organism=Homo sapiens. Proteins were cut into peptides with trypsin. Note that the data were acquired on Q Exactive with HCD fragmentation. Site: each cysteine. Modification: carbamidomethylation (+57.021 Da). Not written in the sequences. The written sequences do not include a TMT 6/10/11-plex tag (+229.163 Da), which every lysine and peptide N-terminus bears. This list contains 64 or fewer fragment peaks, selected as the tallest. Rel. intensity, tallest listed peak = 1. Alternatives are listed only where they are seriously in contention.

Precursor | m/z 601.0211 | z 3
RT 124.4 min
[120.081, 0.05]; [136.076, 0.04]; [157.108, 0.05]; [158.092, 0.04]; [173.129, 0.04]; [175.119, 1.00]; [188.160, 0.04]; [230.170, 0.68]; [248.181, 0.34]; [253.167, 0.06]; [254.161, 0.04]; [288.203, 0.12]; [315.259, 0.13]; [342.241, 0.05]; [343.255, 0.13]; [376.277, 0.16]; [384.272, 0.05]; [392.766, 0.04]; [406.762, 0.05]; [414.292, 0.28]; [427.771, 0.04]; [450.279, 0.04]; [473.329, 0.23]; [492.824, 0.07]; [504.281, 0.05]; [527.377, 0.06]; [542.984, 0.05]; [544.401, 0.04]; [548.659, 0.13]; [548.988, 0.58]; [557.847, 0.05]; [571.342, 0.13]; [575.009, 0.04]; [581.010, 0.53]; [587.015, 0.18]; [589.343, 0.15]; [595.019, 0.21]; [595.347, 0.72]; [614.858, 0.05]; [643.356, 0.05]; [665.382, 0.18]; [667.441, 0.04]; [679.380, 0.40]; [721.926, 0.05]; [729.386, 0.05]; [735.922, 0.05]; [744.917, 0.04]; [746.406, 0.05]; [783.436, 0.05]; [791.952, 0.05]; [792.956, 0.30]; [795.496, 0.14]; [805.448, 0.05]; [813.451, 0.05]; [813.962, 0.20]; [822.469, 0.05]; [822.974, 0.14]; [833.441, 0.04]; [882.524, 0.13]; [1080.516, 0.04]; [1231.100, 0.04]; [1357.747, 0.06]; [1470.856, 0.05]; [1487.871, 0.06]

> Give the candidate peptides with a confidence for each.
LAIRESIESEIRR
Reliability: almost certain, 99%
Alternative assignments: none found

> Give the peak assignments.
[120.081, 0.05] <?>; [136.076, 0.04] <?>; [157.108, 0.05] <y1-H2O>; [158.092, 0.04] <y1-NH3>; [173.129, 0.04] <?>; [175.119, 1.00] <y1>; [188.160, 0.04] <?>; [230.170, 0.68] <tag ion>; [248.181, 0.34] <?>; [253.167, 0.06] <?>; [254.161, 0.04] <?>; [288.203, 0.12] <?>; [315.259, 0.13] <a1>; [342.241, 0.05] <b4++>; [343.255, 0.13] <b1>; [376.277, 0.16] <?>; [384.272, 0.05] <?>; [392.766, 0.04] <?>; [406.762, 0.05] <b5++>; [414.292, 0.28] <b2>; [427.771, 0.04] <?>; [450.279, 0.04] <b6++>; [473.329, 0.23] <?>; [492.824, 0.07] <?>; [504.281, 0.05] <?>; [527.377, 0.06] <b3>; [542.984, 0.05] <?>; [544.401, 0.04] <?>; [548.659, 0.13] <?>; [548.988, 0.58] <?>; [557.847, 0.05] <?>; [571.342, 0.13] <b8++>; [575.009, 0.04] <?>; [581.010, 0.53] <?>; [587.015, 0.18] <?>; [589.343, 0.15] <?>; [595.019, 0.21] <precursor-H2O+++>; [595.347, 0.72] <precursor-NH3+++>; [614.858, 0.05] <b9++>; [643.356, 0.05] <y5-NH3>; [665.382, 0.18] <?>; [667.441, 0.04] <?>; [679.380, 0.40] <b10++>; [721.926, 0.05] <?>; [729.386, 0.05] <?>; [735.922, 0.05] <b11++>; [744.917, 0.04] <?>; [746.406, 0.05] <?>; [783.436, 0.05] <?>; [791.952, 0.05] <?>; [792.956, 0.30] <?>; [795.496, 0.14] <b5-NH3>; [805.448, 0.05] <?>; [813.451, 0.05] <?>; [813.962, 0.20] <?>; [822.469, 0.05] <?>; [822.974, 0.14] <?>; [833.441, 0.04] <?>; [882.524, 0.13] <b6-NH3>; [1080.516, 0.04] <?>; [1231.100, 0.04] <?>; [1357.747, 0.06] <b10>; [1470.856, 0.05] <?>; [1487.871, 0.06] <?>

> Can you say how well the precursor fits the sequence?
The m/z calculates to 601.0213, so the error is -0.3 ppm.

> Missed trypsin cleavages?
Yes, 2: after R4 and R12.

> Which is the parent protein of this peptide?
Transitional endoplasmic reticulum ATPase (VCP, P55072), residues 697 to 709.